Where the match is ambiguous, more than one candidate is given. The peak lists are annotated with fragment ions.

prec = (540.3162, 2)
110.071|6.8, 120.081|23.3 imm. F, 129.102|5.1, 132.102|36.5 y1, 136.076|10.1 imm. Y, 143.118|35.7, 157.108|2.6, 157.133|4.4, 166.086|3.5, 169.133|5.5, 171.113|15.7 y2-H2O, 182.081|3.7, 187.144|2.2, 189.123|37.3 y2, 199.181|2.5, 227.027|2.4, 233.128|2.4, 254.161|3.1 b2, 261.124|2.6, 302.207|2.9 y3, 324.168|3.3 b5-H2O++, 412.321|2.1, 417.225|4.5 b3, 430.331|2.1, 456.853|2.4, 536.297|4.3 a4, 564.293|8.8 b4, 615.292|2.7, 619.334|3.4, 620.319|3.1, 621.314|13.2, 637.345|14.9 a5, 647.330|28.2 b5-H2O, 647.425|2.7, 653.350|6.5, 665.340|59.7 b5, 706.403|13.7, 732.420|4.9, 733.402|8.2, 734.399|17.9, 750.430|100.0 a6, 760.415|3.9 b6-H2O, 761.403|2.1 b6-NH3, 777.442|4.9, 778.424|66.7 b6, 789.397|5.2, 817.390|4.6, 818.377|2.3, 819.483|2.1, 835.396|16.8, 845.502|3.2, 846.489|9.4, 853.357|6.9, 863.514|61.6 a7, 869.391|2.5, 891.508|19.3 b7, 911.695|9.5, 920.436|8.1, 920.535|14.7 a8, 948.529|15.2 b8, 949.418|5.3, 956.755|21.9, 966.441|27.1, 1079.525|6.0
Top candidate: RPYFTILGL
P(correct): 99%
PTMs: none
Chemical formula: C53H82N12O12
Calculated monoisotopic mass: 1078.6175 Da
Precursor mass error: +0.3 ppm
Share of listed intensity explained: 64%
Species: Homo sapiens
Neutral mass: 1078.618 Da

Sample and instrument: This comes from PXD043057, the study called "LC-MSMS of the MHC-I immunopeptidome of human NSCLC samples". Sample from Homo sapiens. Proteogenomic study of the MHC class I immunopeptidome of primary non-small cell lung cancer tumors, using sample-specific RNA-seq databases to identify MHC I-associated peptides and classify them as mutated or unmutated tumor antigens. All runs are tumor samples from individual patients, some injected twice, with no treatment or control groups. Sample conditions: material: lung tumor tissue; clinical group: non-small cell lung carcinoma; extract: MHC class I immunoprecipitation (W6/32), eluted peptides. These are peptides measured without any protease digest. MS instrument: orbitrap.